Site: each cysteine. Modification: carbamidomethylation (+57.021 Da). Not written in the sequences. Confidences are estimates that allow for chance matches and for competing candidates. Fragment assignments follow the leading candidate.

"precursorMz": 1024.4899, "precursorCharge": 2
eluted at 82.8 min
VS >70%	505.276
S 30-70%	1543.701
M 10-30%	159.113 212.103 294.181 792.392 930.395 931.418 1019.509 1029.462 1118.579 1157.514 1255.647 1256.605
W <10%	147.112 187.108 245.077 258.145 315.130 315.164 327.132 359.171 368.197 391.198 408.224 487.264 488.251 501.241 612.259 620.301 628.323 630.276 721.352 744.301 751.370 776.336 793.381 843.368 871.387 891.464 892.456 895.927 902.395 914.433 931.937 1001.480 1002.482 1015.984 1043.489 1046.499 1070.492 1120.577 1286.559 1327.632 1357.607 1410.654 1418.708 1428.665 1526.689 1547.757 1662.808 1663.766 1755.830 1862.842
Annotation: y1 +K (147.112) | y2 +F (294.181) | y3 +N (408.224) | y4 +P (505.276) | y5 +D (620.301) | y6 +T (721.352) | y7 +A (792.392) | y8 +V (891.464) | y9 +Q (1019.509) | y10 +V (1118.579) | y11 +H (1255.647) | y11++ (628.323) | y12 +Y (1418.708) | y13 +E (1547.757) | y14 +D (1662.808) | y16++ +GA (895.927) | b2 +SV (187.108) | b3 +A (258.145) | b4 +G (315.164) | b7 +ADE (630.276) | b9 +YH (930.395) | b10 +V (1029.462) | b11 +Q (1157.514) | b12 +V (1256.605) | b13 +A (1327.632) | b14 +T (1428.665) | b15 +D (1543.701) | y3-NH3 (391.198) | y4-H2O (487.264) | y4-NH3 (488.251) | y9-NH3 (1002.482) | b5-H2O (368.197) | b7-H2O (612.259) | b14-H2O (1410.654) | b15-NH3 (1526.689) | a2 (159.113) | a9 (902.395) | parent-NH3++ (1015.984) | int(PN) (212.103) | int(DE) (245.077) | int(AGAD) (315.130) | int(DPN) (327.132) | int(PNF) (359.171)
Proposed peptide: SVAGADEYHVQVATDPNFK - confident
Modified residues: none; Chemical formula: C90H134N24O31; Calculated mass: 2046.9647 Da; Error: +0.3 ppm; Share of listed intensity explained: 84%; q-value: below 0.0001; Precursor neutral mass: 2046.965 Da

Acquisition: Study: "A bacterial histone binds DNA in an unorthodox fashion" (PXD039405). Recorded for this sample: organism: Bdellovibrio bacteriovorus; material: cells; extract: whole cell extract; method: Q Exactive, HCD, 120 min gradient. Digestion of the proteins employed trypsin. Acquired with HCD fragmentation.